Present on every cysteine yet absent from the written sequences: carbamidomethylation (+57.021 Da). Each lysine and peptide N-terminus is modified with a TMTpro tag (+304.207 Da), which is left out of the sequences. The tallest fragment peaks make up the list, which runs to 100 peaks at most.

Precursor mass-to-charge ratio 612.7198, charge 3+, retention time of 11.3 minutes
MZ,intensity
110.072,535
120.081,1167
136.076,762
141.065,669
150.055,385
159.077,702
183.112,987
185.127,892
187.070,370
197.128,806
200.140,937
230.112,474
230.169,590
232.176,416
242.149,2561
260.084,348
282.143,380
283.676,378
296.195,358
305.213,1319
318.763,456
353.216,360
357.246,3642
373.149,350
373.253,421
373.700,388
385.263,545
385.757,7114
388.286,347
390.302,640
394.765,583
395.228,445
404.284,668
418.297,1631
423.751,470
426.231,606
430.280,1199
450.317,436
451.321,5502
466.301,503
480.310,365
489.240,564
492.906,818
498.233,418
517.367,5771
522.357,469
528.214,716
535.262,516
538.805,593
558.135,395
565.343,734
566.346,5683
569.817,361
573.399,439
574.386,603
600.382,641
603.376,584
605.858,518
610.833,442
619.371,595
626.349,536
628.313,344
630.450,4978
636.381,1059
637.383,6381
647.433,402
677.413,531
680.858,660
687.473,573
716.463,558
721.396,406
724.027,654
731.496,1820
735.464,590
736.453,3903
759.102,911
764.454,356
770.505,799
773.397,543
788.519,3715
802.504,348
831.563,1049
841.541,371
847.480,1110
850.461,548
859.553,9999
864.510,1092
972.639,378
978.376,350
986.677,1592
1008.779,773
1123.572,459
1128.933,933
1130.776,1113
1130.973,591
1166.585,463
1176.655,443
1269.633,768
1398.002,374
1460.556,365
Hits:
1. LVLTGAIQVADK (99%)
Mods: only the fixed ones
Monoisotopic mass: 1835.1377 Da
Explained intensity: 55%
Protein match: Myotubularin (MTM1, Q13496)
Species: Homo sapiens
Precursor neutral mass: 1835.138 Da
Residues the ladder does not order: none
Ion assignments: 451.321 is y1, 566.346 is y2, 283.676 is y2(2+), 637.383 is y3, 736.453 is y4, 864.510 is y5, 418.297 is b1, 517.367 is b2, 630.450 is b3, 731.496 is b4, 788.519 is b5, 859.553 is b6, 972.639 is b7, 619.371 is y3-18, 847.480 is y5-17, 423.751 is y5-18(2+), 770.505 is b5-18, 841.541 is b6-18, 390.302 is a1, 831.563 is a6, 141.065 is int TG-18, 159.077 is int TG, 185.127 is int AI, 187.070 is int AD, 230.112 is int TGA, 242.149 is int IQ, 305.213 is tag ion

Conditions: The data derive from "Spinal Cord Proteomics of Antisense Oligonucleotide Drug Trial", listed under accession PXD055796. Sample: Homo sapiens. Recorded for this sample: run type: fraction series; material: spinal cord tissue; extract: high-pH reversed-phase peptide fraction; fraction: 28. The enzyme used for digestion was trypsin. The instrument was Orbitrap Astral, and the fragmentation method was HCD.